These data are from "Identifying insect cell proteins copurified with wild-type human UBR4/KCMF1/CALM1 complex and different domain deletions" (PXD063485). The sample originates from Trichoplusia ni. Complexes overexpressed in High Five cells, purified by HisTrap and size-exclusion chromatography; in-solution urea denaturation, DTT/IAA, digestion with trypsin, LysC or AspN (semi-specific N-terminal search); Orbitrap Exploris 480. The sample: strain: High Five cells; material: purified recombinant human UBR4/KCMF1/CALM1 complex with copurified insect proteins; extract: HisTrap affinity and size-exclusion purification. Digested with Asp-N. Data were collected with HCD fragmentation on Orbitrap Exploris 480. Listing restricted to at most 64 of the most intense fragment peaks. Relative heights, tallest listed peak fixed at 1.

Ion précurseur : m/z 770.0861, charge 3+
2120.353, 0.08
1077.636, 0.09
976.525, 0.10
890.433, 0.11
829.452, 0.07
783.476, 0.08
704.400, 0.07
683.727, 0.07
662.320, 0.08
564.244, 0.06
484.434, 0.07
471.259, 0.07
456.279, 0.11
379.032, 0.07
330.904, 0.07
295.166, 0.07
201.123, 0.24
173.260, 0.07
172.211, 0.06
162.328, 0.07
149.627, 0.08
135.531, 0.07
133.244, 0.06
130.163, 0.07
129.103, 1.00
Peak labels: 295.166 -> y2, 1077.636 -> y9, 976.525 -> y17^2+, 456.279 -> b4, 890.433 -> b8, 201.123 -> a2, 471.259 -> internal LNDK
Top hit: DIKVTMSDIVEKALLNDKLY
Estimated probability: 0.90
Also possible: none in contention
Chemical formula: C103H174N24O33S; Monoisotopic mass: 2307.2396 Da; Precursor mass error: -1.3 ppm; Intensity explained: 26%; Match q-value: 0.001; Organism: Trichoplusia ni; Order not fixed by the main ion series: D1-K3, T5-D8, I9-E11, K12-K18, L19-Y20